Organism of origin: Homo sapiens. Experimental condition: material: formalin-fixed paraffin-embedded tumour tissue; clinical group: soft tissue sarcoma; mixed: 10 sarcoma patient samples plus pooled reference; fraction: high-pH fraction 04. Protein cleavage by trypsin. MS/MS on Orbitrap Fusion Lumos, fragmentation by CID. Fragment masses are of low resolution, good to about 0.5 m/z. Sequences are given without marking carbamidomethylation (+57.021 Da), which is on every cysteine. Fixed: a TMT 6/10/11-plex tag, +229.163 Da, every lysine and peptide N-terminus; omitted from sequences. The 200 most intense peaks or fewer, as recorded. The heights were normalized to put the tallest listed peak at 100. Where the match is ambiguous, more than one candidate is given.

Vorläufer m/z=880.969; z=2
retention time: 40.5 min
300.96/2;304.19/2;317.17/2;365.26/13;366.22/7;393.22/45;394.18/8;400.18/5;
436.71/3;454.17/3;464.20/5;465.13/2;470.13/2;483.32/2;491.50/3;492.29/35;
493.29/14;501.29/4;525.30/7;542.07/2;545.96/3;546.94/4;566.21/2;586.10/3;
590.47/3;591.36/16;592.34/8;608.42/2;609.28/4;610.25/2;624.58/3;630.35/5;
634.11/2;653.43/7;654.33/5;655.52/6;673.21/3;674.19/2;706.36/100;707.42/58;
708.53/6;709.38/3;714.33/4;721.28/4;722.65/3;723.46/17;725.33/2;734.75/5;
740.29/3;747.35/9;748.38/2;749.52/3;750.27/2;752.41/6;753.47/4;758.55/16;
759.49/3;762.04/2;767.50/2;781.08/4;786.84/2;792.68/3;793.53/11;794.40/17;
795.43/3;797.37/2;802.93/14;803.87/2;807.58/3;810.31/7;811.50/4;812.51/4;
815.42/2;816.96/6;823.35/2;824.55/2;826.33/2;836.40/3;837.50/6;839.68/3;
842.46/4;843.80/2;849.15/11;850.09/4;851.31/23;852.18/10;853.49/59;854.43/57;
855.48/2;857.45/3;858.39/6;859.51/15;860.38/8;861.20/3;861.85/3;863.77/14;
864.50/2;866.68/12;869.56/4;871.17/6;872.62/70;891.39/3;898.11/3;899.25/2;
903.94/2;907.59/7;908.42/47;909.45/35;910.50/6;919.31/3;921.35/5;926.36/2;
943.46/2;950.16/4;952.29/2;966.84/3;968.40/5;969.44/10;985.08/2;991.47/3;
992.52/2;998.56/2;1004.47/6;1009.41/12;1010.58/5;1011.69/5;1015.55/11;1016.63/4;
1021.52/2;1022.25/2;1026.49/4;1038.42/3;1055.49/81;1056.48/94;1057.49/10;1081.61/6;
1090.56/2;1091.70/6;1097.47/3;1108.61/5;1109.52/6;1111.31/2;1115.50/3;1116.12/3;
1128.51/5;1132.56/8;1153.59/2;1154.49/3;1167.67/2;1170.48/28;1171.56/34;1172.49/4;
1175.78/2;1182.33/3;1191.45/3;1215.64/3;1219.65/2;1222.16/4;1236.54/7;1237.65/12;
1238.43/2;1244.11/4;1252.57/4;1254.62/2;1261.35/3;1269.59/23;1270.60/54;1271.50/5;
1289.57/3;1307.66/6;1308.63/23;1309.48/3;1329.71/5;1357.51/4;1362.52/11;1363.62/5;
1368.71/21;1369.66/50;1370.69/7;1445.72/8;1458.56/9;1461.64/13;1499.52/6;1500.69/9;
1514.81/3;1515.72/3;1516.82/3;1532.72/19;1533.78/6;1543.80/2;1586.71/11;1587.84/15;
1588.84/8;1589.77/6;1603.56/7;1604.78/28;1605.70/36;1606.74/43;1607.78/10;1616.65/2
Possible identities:
  YVVDSDTVQAHAAR | confident
PTMs: only the fixed ones
Monoisotopic mass: 1759.9056 Da
Intensity explained: 35%
Cleavages seen: 13 of 13
Protein's organism: Homo sapiens
Observed mass: 1759.923 Da
Peaks accounted for:
  706.36 b(4)
  1055.49 y(10)
  853.49 y(8)
  707.42 b(4) 13C
  908.42 b(6)
  393.22 b(1)
  492.29 b(2)
  1170.48 y(11)
  1269.59 y(12)
  1368.71 y(13)
  591.36 b(3)
  758.55 b(12)^2+
  493.29 b(2) 13C
  365.26 a(1)
  1009.41 b(7)
  793.53 b(5)
  1586.71 b(13)
  394.18 b(1) 13C
  592.34 b(3) 13C
  1236.54 b(9)
  525.30 y(5)
  1307.66 b(10)
  752.41 y(7)
  1108.61 b(8)
  1010.58 b(7) 13C
  968.40 y(9)
  1252.57 y(12)-NH3
  454.17 y(4)
  1516.82 b(12) 13C
  1515.72 b(12)
  836.40 y(8)-NH3
  991.47 b(7)-H2O
  317.17 y(3)
  1090.56 b(8)-H2O
  992.52 b(7)-H2O 13C